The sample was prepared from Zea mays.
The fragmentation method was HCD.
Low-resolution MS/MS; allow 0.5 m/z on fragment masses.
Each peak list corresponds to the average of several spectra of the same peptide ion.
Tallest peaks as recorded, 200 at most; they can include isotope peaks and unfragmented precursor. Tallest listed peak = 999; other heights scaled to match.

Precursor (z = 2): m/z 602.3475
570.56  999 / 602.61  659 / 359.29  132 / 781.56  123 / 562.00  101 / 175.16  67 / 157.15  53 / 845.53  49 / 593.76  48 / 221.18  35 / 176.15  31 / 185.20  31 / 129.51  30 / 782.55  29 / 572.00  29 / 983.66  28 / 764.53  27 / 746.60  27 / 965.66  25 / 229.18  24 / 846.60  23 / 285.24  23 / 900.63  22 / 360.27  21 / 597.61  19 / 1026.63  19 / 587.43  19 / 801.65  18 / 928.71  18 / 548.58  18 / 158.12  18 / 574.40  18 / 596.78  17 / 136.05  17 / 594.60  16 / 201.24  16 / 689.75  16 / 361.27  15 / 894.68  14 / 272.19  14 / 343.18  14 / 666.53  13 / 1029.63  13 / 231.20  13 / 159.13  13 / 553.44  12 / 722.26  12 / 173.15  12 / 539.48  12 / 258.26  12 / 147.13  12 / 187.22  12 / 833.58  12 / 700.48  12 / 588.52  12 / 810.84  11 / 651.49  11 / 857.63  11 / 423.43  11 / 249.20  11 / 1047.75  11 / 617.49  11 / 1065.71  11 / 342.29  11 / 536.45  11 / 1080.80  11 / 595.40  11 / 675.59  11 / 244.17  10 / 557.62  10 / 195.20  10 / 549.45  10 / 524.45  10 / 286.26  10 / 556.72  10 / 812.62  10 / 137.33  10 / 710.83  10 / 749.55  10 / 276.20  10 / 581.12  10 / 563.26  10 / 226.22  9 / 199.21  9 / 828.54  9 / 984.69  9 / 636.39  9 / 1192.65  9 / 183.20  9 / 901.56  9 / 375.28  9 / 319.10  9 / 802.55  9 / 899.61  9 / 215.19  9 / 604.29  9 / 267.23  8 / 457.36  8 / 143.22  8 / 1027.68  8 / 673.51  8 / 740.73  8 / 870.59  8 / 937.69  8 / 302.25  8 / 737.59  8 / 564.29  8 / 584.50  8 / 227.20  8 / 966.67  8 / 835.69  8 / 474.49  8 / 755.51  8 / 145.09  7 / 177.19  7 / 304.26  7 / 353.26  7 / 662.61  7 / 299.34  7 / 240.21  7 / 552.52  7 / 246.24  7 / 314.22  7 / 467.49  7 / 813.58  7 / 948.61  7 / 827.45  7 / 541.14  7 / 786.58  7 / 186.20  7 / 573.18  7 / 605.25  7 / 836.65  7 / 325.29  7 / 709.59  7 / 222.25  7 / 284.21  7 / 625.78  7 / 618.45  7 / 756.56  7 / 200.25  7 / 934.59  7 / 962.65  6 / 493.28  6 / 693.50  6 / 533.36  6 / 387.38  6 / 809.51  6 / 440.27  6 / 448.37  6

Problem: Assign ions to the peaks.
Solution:
175.16  y1
359.29  y3
900.63  y8
845.53  b7
157.15  y1-H2O
229.18  y2-NH3
285.24  y5-H2O++
360.27  y3 isotope
846.60  b7 isotope
901.56  y8 isotope

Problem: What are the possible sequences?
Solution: RM[Oxidation]VTIIDLAR
Estimated confidence: high

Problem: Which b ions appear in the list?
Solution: b7.

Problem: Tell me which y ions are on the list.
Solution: y1, y3 and y8.

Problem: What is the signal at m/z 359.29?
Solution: m/z 359.29: y3, the last 3 residues (LAR), charge 1+.